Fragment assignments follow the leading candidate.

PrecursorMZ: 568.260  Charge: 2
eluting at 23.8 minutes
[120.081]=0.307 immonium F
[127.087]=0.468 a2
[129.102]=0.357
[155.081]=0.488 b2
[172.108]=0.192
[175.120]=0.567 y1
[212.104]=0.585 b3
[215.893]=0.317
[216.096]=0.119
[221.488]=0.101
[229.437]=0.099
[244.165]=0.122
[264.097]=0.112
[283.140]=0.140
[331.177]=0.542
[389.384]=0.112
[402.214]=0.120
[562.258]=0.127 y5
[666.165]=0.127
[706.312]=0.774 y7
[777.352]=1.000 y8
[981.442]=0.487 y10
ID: GPGFAGSGSQDR
ID confidence: 99%
Calculated mass: 1134.5054 Da; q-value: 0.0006; Protein match: 1,3-beta-glucanosyltransferase (NFIA_033470, A1CYG1)

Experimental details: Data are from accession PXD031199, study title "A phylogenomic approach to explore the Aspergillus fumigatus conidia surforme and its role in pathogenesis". The sample: material: conidial surface peptides (trypsin shaving); medium: potato dextrose agar. The peptides come from proteins digested with trypsin. MS used: Q Exactive HF.